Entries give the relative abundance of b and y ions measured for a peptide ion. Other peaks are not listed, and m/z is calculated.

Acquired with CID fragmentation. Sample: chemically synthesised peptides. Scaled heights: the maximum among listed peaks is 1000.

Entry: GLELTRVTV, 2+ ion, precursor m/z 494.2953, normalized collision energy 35
171.11 119 b2
219.13 348 y2
288.18 1 y5(2+)
300.16 159 b3
318.20 64 y3
335.70 11 b6(2+)
344.72 2 y6(2+)
385.23 65 b7(2+)
409.24 171 y7(2+)
413.24 188 b4
435.76 1000 b8(2+)
465.78 5 y8(2+)
474.30 188 y4
514.29 107 b5
575.35 416 y5
670.39 161 b6
688.44 321 y6
769.46 636 b7
817.48 187 y7
870.50 276 b8

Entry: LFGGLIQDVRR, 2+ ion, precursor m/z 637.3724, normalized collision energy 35
261.16 173 b2
318.18 54 b3
331.22 67 y2
337.19 46 y5(2+)
375.20 243 b4
393.73 204 y6(2+)
430.29 1000 y3
450.27 119 y7(2+)
478.79 256 y8(2+)
488.29 464 b5
507.30 939 y9(2+)
545.32 262 y4
550.32 125 b10(2+)
580.83 635 y10(2+)
601.37 341 b6
673.37 162 y5
729.43 114 b7
786.46 230 y6
844.46 457 b8
899.54 40 y7
943.52 50 b9
956.56 89 y8
1013.59 287 y9
1099.63 796 b10
1160.65 15 y10

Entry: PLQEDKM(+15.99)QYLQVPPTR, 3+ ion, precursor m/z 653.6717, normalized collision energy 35
187.11 1 y3(2+)
211.14 21 b2
235.64 25 y4(2+)
276.17 12 y2
285.17 5 y5(2+)
339.20 59 b3
349.20 12 y6(2+)
356.19 4 b6(2+)
373.22 41 y3
405.75 23 y7(2+)
429.70 6 b7(2+)
468.25 48 b4
470.27 1000 y4
487.28 21 y8(2+)
493.73 32 b8(2+)
551.31 27 y9(2+)
569.34 312 y5
575.27 133 b9(2+)
583.27 87 b5
624.82 35 y10(2+)
631.81 273 b10(2+)
688.87 80 y11(2+)
695.84 447 b11(2+)
697.40 369 y6
711.37 38 b6
745.37 895 b12(2+)
793.90 31 b13(2+)
810.48 234 y7
810.91 234 y13(2+)
842.42 15 b14(2+)
858.40 37 b7
874.94 313 y14(2+)
892.95 12 b15(2+)
931.48 27 y15(2+)
973.55 32 y8
986.46 29 b8
1101.61 4 y9
1149.52 32 b9
1248.64 6 y10
1262.61 37 b10
1376.74 1 y11
1390.67 6 b11
1489.74 17 b12
1491.76 2 y12

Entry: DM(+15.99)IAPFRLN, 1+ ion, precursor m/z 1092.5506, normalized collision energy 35
402.25 13 y3
447.19 5 b4
544.24 11 b5
549.31 8 y4
646.37 36 y5
691.31 8 b6
717.40 29 y6
830.49 57 y7
847.41 73 b7
960.50 519 b8
977.52 1000 y8

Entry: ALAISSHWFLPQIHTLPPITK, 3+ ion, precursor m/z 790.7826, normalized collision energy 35
248.16 53 y2
256.17 65 b3
278.18 2 y5(2+)
361.24 15 y3
369.25 25 b4
385.24 8 y7(2+)
433.73 7 b8(2+)
453.77 156 y8(2+)
456.28 16 b5
458.30 62 y4
507.26 28 b9(2+)
510.32 50 y9(2+)
543.31 19 b6
555.35 838 y5
563.81 17 b10(2+)
574.35 14 y10(2+)
612.33 22 b11(2+)
622.87 927 y11(2+)
668.43 414 y6
676.36 84 b12(2+)
679.41 191 y12(2+)
680.37 129 b7
732.90 89 b13(2+)
752.95 203 y13(2+)
769.48 549 y7
801.43 191 b14(2+)
851.96 381 b15(2+)
866.45 216 b8
906.54 505 y8
957.03 82 b17(2+)
1005.55 31 b18(2+)
1013.52 305 b9
1019.62 144 y9
1126.60 1000 b10
1147.68 36 y10
1150.15 10 y20(2+)
1223.66 13 b11
1244.74 243 y11
1351.72 136 b12
1357.82 30 y12
1464.80 239 b13
1504.89 44 y13
1690.97 13 y14
1702.91 3 b15
1815.99 90 b16

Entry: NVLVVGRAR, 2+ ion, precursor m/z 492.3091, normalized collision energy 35
175.12 335 y1
214.12 642 b2
230.14 16 y4(2+)
246.16 107 y2
279.68 65 y5(2+)
327.20 1000 b3
329.21 198 y6(2+)
385.75 824 y7(2+)
402.26 184 y3
405.25 8 b8(2+)
426.27 292 b4
435.29 287 y8(2+)
459.28 509 y4
525.34 61 b5
558.35 761 y5
582.36 14 b6
657.42 701 y6
738.46 201 b7
770.50 492 y7
809.50 396 b8
869.57 7 y8

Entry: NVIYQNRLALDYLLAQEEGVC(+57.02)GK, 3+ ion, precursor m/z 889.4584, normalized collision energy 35
325.15 6 y6(2+)
327.20 27 b3
364.16 300 y3
444.74 29 b7(2+)
463.23 99 y4
489.22 26 y9(2+)
490.27 15 b4
501.28 38 b8(2+)
520.25 261 y5
545.76 52 y10(2+)
593.34 24 b10(2+)
602.31 32 y11(2+)
618.32 35 b5
649.30 202 y6
732.37 275 b6
732.39 275 b12(2+)
741.35 54 y13(2+)
778.34 374 y7
788.93 414 b13(2+)
833.41 869 y15(2+)
845.47 392 b14(2+)
880.99 189 b15(2+)
906.40 341 y8
945.02 203 b16(2+)
977.44 494 y9
1001.55 201 b8
1009.54 233 b17(2+)
1025.03 34 y18(2+)
1072.59 84 b9
1074.06 240 b18(2+)
1089.05 50 y19(2+)
1090.52 273 y10
1102.57 208 b19(2+)
1152.11 1000 b20(2+)
1170.59 54 y20(2+)
1185.67 84 b10
1203.60 141 y11
1227.13 104 y21(2+)
1232.12 465 b21(2+)
1260.63 154 b22(2+)
1276.66 27 y22(2+)
1300.70 29 b11
1366.67 17 y12
1463.76 28 b12
1481.69 13 y13
1576.85 41 b13
1594.78 8 y14
1665.82 12 y15
1689.93 21 b14
1760.97 15 b15

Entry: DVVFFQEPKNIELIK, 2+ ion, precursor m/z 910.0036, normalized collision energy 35
260.20 18 y2
314.17 131 b3
373.28 76 y3
429.28 2 y7(2+)
461.24 115 b4
477.80 11 y8(2+)
502.32 70 y4
542.32 4 y9(2+)
602.80 16 b10(2+)
606.35 43 y10(2+)
608.31 107 b5
615.41 50 y5
659.35 65 b11(2+)
679.89 166 y11(2+)
729.45 92 y6
736.37 62 b6
780.41 146 b13(2+)
836.95 9 b14(2+)
857.55 61 y7
865.41 201 b7
954.60 1000 y8
962.46 5 b8
1083.64 434 y9
1090.56 16 b9
1204.60 45 b10
1211.70 237 y10
1317.68 66 b11
1358.77 283 y11
1446.73 141 b12
1505.84 127 y12
1559.81 133 b13
1604.90 12 y13
1672.89 70 b14

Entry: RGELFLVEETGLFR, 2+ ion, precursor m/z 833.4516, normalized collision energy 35
322.19 31 y2
343.17 168 b3
408.24 5 b7(2+)
426.22 6 y7(2+)
435.27 40 y3
456.26 83 b4
475.75 60 y8(2+)
492.29 60 y4
532.29 39 y9(2+)
537.28 31 b9(2+)
587.81 43 b10(2+)
593.34 1000 y5
603.32 147 b5
616.32 21 b11(2+)
662.37 22 y11(2+)
716.41 211 b6
722.38 660 y6
746.40 25 b13(2+)
755.40 35 y13(2+)
815.48 726 b7
851.43 153 y7
944.52 643 b8
950.49 232 y8
1063.58 187 y9
1073.56 767 b9
1174.61 119 b10
1210.65 212 y10
1231.63 230 b11
1323.73 288 y11
1344.72 328 b12
1452.77 50 y12
1491.78 273 b13
1509.79 243 y13

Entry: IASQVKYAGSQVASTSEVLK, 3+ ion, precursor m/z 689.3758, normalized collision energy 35
260.20 36 y2
272.16 8 b3
314.19 1 b6(2+)
359.27 15 y3
382.21 6 y7(2+)
395.73 4 b7(2+)
400.22 32 b4
417.73 2 y8(2+)
459.76 8 b9(2+)
467.27 18 y9(2+)
488.31 95 y4
499.29 107 b5
503.27 32 b10(2+)
531.30 50 y10(2+)
567.30 280 b11(2+)
574.81 24 y11(2+)
575.34 183 y5
603.32 132 y12(2+)
616.84 465 b12(2+)
627.38 62 b6
638.84 37 y13(2+)
652.35 274 b13(2+)
676.39 143 y6
695.87 4 b14(2+)
720.37 11 y14(2+)
746.39 51 b15(2+)
763.42 510 y7
784.42 82 y15(2+)
790.45 138 b7
833.95 38 y16(2+)
834.46 1000 y8
854.43 41 b17(2+)
861.48 60 b8
897.98 28 y17(2+)
903.97 74 b18(2+)
918.50 32 b9
933.53 252 y9
960.51 218 b19(2+)
977.02 28 y19(2+)
1005.54 41 b10
1061.58 10 y10
1133.59 58 b11
1148.62 1 y11
1205.64 5 y12
1232.66 8 b12
1276.67 1 y13
1303.70 5 b13